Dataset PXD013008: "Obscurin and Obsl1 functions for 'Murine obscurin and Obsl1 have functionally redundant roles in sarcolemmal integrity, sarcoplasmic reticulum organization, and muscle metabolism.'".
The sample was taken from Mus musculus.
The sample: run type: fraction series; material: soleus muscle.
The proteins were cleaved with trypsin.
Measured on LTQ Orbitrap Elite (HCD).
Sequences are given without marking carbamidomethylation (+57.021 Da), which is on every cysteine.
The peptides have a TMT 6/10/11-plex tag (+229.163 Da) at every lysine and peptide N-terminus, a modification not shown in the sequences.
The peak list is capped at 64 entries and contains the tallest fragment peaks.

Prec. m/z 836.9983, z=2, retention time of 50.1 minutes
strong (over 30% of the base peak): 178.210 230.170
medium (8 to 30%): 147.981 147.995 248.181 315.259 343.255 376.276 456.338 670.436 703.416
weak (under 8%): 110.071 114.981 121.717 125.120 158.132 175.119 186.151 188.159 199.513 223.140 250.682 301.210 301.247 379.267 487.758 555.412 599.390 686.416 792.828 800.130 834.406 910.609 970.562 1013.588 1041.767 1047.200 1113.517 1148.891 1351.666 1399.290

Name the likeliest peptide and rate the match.
ILVDVSNPTEK (99%)

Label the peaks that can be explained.
376.276 → y1
703.416 → y4
343.255 → b1
456.338 → b2
555.412 → b3
670.436 → b4
970.562 → b7
315.259 → a1
230.170 → intact tag

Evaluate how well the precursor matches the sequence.
theoretical_mz=836.9979; error=+0.5 ppm.

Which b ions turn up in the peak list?
b1, b2, b3, b4 and b7.

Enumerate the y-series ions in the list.
y1 and y4.